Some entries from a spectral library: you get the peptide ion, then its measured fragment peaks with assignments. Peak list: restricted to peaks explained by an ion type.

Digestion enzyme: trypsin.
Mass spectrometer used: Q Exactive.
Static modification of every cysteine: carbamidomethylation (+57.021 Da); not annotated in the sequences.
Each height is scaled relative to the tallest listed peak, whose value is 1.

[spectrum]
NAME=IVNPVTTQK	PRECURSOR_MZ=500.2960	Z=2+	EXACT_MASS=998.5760
m/z RA label
70.0655 0.08 imm. P
72.0816 0.24 imm. V
84.0816 0.09 imm. K-NH3
86.0971 1.00 imm. L/I
129.1027 0.11 y1-H2O+
130.0868 0.04 y1-NH3+
147.1132 0.06 y1+
169.1341 0.04 internal PV-CO
185.1655 0.73 a2+
197.1291 0.05 internal PV
212.1033 0.04 internal NP
213.1601 0.30 b2+
258.1455 0.07 y2-NH3+
275.1717 0.05 y2+
298.1771 0.04 internal PVT
311.1719 0.08 internal VNP
327.2032 0.04 b3+
376.2195 0.14 y3+
412.2198 0.06 internal NPVT
477.2686 0.29 y4+
527.2849 0.04 internal PVTTQ
576.3372 0.09 y5+
655.3785 0.05 y6-H2O+
673.3892 0.82 y6+
770.4105 0.05 y7-NH3+
787.4333 0.47 y7+
886.5004 0.07 y8+
Probability: 0.99